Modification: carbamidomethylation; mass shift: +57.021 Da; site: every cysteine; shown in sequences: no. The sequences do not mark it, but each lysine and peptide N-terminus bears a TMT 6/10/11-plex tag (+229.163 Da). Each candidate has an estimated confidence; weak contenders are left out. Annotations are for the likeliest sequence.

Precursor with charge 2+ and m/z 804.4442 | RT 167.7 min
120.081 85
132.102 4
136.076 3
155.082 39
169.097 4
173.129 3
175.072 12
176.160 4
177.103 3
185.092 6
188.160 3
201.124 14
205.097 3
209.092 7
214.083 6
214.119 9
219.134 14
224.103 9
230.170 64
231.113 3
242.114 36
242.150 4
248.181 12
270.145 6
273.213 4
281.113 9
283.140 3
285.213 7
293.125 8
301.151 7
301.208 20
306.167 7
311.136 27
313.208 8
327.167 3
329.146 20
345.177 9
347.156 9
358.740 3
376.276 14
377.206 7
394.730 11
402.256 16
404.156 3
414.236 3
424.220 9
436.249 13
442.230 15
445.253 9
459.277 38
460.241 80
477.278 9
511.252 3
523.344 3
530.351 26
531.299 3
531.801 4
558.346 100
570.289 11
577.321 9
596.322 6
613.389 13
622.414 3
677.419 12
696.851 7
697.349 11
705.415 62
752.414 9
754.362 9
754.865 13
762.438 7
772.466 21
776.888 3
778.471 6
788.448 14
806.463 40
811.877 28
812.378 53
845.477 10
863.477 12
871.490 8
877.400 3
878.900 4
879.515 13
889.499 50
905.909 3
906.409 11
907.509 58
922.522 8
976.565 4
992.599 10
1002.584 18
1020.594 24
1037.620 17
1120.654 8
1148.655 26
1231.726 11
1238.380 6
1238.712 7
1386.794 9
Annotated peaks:
- immonium F, 120.081
- y1, 132.102
- int PG, 155.082
- int SS, 175.072
- y2-H2O, 201.124
- y2, 219.134
- int PGS-H2O, 224.103
- whole tag, 230.170
- int PGS, 242.114
- int LQ, 242.150
- a1, 273.213
- int QPG, 283.140
- b1, 301.208
- y3, 306.167
- int PGSS, 329.146
- y4-H2O, 345.177
- b2, 402.256
- y5-H2O, 442.230
- b3, 459.277
- y5, 460.241
- a4, 530.351
- b4, 558.346
- y6-H2O, 570.289
- a5, 677.419
- b5, 705.415
- a6, 778.471
- b6-H2O, 788.448
- b6, 806.463
- a7, 879.515
- b7-H2O, 889.499
- b7, 907.509
- a8, 992.599
- b8-H2O, 1002.584
- b8, 1020.594
- a9, 1120.654
- b9, 1148.655
Possible identities:
#1 ATGVFTTLQPGSSI: 99%
PTMs: only the fixed ones
Intensity explained: 64%
Neutral mass: 1606.874 Da

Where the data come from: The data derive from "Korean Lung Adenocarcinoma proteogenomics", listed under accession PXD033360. This sample is of Homo sapiens origin. The sample: material: lung tissue; clinical group: never-smoker lung adenocarcinoma without EGFR or ALK alteration; extract: tryptic peptides, high-pH reversed-phase fraction, global proteome; fraction: 10. Cleavage enzyme: trypsin. The instrument was Q Exactive, and the fragmentation method was HCD.